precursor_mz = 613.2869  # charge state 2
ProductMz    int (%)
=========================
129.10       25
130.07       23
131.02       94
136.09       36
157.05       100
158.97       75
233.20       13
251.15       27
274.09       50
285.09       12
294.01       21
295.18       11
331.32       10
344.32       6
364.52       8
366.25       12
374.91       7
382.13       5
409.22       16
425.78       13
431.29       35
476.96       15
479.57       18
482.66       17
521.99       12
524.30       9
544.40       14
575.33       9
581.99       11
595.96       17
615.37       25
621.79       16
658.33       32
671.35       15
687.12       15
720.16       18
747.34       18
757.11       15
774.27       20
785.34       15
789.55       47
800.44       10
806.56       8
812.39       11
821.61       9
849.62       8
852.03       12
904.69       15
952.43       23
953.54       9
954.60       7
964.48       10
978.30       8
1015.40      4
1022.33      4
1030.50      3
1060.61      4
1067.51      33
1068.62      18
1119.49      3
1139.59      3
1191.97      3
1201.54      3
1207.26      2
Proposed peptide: SADYMNLHFK - confident, 99%
Modified residues: none | Molecular formula: C55H80N14O16S | Calculated mass: 1224.5597 Da | Mass error: -0.4 ppm | Bonds covered: 7 of 9 | Precursor neutral mass: 1224.559 Da | Order not shown by the fragments: S1-A2, F9-K10
Assignments: 131.02 is a2 | 158.97 is b2 | 274.09 is b3 | 789.55 is y6 | 136.09 is imm(Y) | 431.29 is y3 | 1067.51 is y8 | 658.33 is y5 | 129.10 is y1-H2O | 952.43 is y7 | 294.01 is y2 | 1068.62 is y8 M+1 | 409.22 is a4 | 476.96 is y7++ | 544.40 is y4 | 953.54 is y7 M+1

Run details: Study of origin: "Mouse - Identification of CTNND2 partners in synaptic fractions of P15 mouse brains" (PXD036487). In terms of species, the sample is from Mus musculus. Recorded for this sample: strain: Swiss; material: brain synaptic membrane fraction; time: postnatal day 15. The peptides result from digestion with trypsin. The mass spectrometer used was Orbitrap Fusion, with HCD as the fragmentation method. MS2 resolution: low (0.5 m/z tolerance).